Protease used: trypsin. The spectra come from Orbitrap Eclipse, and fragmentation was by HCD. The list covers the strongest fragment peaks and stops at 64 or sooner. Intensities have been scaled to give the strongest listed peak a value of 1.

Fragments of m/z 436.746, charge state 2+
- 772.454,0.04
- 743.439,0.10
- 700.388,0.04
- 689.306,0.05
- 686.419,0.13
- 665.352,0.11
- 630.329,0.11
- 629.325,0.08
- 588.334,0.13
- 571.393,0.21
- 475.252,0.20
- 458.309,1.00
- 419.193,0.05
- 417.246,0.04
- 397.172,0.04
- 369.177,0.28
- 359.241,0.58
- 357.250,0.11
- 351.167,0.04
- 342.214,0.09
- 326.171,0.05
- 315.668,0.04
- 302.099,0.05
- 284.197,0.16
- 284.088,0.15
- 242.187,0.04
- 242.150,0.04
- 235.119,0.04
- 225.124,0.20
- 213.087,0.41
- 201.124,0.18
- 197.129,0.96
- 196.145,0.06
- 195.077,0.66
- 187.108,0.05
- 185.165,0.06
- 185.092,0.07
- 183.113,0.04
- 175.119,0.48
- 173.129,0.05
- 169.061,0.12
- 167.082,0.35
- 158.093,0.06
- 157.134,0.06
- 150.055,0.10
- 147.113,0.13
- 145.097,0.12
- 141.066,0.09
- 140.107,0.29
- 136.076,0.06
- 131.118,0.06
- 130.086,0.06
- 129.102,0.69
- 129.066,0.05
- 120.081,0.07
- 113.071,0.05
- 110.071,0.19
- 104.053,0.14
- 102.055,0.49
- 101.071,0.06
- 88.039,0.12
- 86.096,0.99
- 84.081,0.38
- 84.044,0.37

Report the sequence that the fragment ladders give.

The precursor ion at m/z 436.746 carries charge 2+, so its neutral mass is 871.477 Da.

y ladder, starting at 19.018 for water plus a proton, read from the C-terminus:
y1 175.119: +156.101 = R
y(n) 359.241: +184.122 = perhaps A + L/I (order unknown)
y(n) 458.309: +99.068 = V
y(n) 571.393: +113.084 = L/I
y(n) 686.419: +115.026 = D
y(n) 743.439: +57.020 = G
Last y -> MH+ (whole peptide): 129.05 = E

Putting the steps together: EGDLV[184.122]R. This is not a full sequence. L = Leu or Ile.

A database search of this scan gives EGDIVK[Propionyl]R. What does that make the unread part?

- K[Propionyl]: calculated 184.121, observed 184.122
Whole peptide: calculated 871.476 Da, measured 871.477.

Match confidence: probable, 90%
Fragment assignments: 84.044 = immonium E-H2O, 86.096 = immonium L/I, 88.039 = immonium D, 102.055 = a1, 158.093 = y1-NH3, 169.061 = b2-H2O, 175.119 = y1, 284.088 = b3-H2O, 302.099 = b3, 342.214 = y2-NH3, 359.241 = y2, 397.172 = b4-H2O, 458.309 = y3, 571.393 = y4, 686.419 = y5, 743.439 = y6